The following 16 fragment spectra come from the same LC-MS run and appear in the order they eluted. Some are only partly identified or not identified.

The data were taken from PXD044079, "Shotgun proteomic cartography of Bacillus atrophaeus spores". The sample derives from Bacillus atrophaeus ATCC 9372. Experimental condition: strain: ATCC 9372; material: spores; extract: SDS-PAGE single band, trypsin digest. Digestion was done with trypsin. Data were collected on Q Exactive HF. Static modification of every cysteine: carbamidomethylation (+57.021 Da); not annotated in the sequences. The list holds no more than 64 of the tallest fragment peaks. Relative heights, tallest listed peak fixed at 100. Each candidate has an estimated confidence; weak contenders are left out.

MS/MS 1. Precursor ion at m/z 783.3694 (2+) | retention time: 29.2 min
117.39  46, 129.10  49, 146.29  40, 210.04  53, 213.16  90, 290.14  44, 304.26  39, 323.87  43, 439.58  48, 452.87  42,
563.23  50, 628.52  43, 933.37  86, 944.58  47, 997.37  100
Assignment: IVVEKAEGEM(ox)CER
Estimated probability: 90%
Next best: none
Monoisotopic mass: 1564.7225 Da
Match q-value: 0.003
Annotated peaks:
997.37,y8
563.23,y9^2
213.16,b2
933.37,y8-CH4SO

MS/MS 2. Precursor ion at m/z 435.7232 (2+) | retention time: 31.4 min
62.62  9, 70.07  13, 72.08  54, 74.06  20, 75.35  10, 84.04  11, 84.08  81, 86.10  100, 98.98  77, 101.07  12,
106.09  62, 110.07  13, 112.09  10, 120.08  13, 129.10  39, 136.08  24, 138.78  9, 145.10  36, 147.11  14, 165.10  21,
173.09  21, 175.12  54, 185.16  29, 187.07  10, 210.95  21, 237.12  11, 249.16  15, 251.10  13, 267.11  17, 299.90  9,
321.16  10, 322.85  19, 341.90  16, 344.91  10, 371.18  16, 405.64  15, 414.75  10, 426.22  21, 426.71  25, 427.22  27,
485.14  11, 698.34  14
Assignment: no reliable match

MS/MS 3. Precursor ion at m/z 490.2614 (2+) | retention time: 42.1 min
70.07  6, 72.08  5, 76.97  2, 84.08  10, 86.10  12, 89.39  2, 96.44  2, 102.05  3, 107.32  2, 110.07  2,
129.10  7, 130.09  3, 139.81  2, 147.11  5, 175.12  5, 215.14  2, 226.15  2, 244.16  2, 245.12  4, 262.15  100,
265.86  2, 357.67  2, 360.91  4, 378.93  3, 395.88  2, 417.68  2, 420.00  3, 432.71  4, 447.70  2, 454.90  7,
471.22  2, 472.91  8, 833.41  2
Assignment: none found

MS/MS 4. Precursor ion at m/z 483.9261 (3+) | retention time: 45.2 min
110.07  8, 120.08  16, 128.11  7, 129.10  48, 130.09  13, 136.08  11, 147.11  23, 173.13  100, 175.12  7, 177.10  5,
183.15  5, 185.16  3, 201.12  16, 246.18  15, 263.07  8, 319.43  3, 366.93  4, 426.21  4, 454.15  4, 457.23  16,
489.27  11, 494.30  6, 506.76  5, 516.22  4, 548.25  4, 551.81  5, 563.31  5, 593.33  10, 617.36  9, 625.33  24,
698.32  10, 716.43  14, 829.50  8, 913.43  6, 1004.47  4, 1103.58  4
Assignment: SIM(ox)DGTIVKNEVK
Estimated probability: 99%
Next best: none
Monoisotopic mass: 1448.7545 Da
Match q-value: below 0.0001
Annotated peaks:
147.11,y1
246.18,y2
489.27,y4
617.36,y5
716.43,y6
494.30,y9^2
551.81,y10^2
625.33,y11^2
201.12,b2
129.10,y1-H2O
130.09,y1-NH3
593.33,y11-CH4SO^2
173.13,a2
263.07,int. M(ox)D

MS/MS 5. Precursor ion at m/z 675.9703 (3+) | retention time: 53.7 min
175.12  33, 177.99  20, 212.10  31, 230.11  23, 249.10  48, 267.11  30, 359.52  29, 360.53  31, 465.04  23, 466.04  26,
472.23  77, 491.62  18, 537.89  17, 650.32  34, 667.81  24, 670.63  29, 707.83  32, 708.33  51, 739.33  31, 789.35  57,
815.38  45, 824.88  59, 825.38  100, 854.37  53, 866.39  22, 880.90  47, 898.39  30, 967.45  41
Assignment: none found

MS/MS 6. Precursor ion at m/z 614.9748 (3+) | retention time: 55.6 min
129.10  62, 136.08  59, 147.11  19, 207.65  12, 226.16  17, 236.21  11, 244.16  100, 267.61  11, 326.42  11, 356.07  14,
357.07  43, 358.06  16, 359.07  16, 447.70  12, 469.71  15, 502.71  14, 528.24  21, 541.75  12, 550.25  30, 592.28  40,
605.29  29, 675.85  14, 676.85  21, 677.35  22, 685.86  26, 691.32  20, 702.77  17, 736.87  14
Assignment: not identified

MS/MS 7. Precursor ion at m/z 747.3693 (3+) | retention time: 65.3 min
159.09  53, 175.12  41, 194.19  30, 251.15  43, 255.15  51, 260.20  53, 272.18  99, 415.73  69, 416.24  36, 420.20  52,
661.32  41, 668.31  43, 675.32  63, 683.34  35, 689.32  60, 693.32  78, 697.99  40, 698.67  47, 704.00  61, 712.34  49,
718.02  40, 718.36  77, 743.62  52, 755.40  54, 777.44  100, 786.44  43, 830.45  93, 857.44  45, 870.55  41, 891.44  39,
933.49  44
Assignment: none found

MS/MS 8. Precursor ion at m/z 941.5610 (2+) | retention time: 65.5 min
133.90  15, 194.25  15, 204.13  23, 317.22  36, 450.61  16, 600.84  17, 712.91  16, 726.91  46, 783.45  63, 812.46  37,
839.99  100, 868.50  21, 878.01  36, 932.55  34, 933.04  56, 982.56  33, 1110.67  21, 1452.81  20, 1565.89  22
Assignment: no peptide assigned

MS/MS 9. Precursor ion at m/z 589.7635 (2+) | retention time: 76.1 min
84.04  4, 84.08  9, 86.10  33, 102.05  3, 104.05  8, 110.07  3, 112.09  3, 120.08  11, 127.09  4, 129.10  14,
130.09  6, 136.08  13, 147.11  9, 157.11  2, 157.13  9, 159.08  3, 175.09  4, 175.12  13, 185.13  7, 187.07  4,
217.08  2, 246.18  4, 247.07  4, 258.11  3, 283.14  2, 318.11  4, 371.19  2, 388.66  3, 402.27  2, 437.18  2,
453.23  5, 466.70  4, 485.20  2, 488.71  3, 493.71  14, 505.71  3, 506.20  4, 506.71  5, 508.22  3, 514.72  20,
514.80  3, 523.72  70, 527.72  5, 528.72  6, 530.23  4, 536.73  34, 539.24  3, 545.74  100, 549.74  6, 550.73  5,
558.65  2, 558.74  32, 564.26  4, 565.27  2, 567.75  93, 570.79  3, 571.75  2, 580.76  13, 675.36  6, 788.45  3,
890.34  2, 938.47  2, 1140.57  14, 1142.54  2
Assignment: unassigned

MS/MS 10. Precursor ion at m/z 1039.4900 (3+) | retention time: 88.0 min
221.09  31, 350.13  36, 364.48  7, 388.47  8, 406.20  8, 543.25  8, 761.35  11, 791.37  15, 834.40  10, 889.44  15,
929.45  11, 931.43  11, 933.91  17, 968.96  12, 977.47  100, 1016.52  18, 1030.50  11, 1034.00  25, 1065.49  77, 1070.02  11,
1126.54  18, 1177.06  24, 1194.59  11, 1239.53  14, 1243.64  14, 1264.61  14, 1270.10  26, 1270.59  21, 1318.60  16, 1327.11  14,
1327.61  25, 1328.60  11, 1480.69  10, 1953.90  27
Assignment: no reliable match

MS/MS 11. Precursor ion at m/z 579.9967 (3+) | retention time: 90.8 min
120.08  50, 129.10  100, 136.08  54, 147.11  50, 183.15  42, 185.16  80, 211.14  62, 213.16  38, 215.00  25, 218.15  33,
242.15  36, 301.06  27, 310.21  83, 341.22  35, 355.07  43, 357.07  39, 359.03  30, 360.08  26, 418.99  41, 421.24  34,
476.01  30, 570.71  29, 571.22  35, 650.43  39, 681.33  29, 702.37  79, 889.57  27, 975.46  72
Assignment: VLQPIVIGSENEIQAK
Estimated probability: 90%
Next best: none
Monoisotopic mass: 1736.9672 Da
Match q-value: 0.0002
Annotated peaks:
147.11,y1
218.15,y2
702.37,y6
975.46,y9
213.16,b2
341.22,b3
650.43,b6
129.10,y1-H2O
421.24,b4-NH3
889.57,b9-H2O
185.16,a2
310.21,int. PIV

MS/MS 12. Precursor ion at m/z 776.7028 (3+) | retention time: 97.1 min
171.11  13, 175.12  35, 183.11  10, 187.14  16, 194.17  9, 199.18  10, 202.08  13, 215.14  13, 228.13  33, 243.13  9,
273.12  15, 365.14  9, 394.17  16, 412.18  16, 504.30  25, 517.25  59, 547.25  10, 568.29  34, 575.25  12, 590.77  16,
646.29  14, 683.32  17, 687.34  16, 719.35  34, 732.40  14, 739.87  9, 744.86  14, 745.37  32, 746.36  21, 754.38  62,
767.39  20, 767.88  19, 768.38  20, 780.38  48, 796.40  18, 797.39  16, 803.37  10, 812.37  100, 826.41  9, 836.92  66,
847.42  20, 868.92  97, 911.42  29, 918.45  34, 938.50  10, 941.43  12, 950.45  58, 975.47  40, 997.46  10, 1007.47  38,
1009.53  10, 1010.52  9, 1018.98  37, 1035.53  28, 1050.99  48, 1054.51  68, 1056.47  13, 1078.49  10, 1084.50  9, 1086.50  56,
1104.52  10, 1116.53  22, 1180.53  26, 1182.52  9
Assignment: GVASNYLADRTPGDDIDM(ox)FVR
Estimated probability: 99%
Next best: none
Monoisotopic mass: 2327.0852 Da
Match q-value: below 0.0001
Annotated peaks:
175.12,y1
568.29,y4
683.32,y5
796.40,y6
911.42,y7
1180.53,y10
590.77,y10^2
719.35,y12^2
812.37,y14^2
868.92,y15^2
950.45,y16^2
1007.47,y17^2
1050.99,y18^2
1086.50,y19^2
228.13,b3
732.40,y6-CH4SO
1116.53,y10-CH4SO
780.38,y14-CH4SO^2
803.37,y14-H2O^2
836.92,y15-CH4SO^2
918.45,y16-CH4SO^2
941.43,y16-H2O^2
975.47,y17-CH4SO^2
1018.98,y18-CH4SO^2
1054.51,y19-CH4SO^2
412.18,b5-NH3
575.25,b6-NH3
687.34,b7-H2O
171.11,int. VA
202.08,int. SN
273.12,int. ASN
365.14,int. SNY

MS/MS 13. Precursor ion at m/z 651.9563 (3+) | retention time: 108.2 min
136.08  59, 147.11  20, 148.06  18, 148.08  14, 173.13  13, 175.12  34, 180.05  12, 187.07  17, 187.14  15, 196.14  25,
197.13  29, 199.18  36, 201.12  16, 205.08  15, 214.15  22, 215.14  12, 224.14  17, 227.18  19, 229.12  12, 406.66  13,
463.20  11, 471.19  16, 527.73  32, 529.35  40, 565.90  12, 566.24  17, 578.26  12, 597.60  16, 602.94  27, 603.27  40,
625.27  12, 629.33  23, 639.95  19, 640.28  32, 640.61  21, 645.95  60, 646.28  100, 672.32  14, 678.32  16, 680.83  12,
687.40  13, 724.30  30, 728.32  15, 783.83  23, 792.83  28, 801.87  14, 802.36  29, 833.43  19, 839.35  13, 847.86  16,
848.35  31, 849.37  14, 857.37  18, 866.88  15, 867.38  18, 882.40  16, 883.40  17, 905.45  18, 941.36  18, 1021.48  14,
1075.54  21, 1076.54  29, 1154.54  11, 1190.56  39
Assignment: unknown

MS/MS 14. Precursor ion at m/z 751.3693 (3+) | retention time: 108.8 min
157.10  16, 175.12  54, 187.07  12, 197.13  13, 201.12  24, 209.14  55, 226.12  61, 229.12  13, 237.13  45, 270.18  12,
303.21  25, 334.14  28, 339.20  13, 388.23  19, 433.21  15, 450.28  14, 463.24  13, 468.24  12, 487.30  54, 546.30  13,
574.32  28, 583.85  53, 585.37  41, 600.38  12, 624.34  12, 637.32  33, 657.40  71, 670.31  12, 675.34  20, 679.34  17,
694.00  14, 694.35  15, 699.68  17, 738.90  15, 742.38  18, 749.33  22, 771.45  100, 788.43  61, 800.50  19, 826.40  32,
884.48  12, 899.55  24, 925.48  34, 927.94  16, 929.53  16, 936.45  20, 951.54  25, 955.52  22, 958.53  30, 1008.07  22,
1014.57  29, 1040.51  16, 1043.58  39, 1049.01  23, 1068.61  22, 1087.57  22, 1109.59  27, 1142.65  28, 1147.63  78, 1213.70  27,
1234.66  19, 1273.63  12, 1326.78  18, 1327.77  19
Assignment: unidentified
Some peaks fit a peptide that may have been co-isolated: HVALEEFVLAVNESKPSLIR/3 at m/z 751.09, with y1 175.12, b2 237.13, y5 585.37, b6 679.34, y7 800.50, b8 925.48, y9 1043.58, b10 1109.59, y10 1142.65, y11 1213.70, y12 1326.78

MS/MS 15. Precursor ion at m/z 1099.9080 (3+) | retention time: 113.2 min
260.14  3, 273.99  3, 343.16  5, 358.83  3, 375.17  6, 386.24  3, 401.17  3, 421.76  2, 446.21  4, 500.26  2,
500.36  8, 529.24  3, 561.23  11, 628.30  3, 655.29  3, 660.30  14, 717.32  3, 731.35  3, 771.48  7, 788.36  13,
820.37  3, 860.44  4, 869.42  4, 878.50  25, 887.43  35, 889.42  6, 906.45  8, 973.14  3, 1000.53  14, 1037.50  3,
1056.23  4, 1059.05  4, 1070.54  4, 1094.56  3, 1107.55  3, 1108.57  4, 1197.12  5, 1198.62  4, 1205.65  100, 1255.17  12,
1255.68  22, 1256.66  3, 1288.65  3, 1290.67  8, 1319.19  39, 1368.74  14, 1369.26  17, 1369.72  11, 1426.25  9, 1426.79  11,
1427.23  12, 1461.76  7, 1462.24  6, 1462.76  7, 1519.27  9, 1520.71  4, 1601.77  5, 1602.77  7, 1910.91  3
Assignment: unknown

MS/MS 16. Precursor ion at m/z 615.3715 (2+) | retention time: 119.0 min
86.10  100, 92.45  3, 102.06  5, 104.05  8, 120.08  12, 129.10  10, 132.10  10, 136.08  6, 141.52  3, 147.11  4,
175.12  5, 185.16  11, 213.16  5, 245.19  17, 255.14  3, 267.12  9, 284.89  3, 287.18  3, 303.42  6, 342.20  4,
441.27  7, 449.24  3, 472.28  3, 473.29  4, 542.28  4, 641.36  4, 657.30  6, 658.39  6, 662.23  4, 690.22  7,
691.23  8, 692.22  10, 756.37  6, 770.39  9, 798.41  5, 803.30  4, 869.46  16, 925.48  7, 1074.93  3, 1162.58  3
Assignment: no peptide assigned